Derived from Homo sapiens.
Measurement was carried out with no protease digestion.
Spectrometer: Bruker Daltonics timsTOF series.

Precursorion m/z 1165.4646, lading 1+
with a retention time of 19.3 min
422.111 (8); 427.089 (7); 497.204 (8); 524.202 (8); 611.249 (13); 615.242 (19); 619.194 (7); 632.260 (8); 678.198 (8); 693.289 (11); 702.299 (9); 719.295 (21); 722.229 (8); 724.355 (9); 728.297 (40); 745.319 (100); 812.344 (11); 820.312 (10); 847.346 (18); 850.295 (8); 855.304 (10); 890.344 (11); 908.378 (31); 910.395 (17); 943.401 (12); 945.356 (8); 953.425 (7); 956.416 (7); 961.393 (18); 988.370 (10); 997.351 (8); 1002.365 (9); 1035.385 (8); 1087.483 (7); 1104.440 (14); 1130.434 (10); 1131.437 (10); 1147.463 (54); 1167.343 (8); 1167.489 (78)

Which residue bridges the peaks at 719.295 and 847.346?
The interval measures 128.051 and matches glutamine (Q), residue mass 128.059.

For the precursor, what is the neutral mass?
The m/z less the proton mass (1.00728), all multiplied by 1, is 1164.457 Da.

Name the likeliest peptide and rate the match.
QEYPNSQNW
Probability: 90%
Close rivals: none

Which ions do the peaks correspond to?
615.242 (b5-NH3); 632.260 (b5); 719.295 (b6); 728.297 (y6-NH3); 745.319 (y6); 847.346 (b7); 908.378 (y7); 961.393 (b8); 1147.463 (prec-H2O)

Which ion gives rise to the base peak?
m/z 745.319 corresponds to y6, i.e. the last 6 residues (PNSQNW), charge 1+.

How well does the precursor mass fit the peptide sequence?
theoretical_mz=1165.4909; error=-22.5 ppm.

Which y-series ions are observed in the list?
y6 and y7.

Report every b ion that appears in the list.
b5, b6, b7 and b8.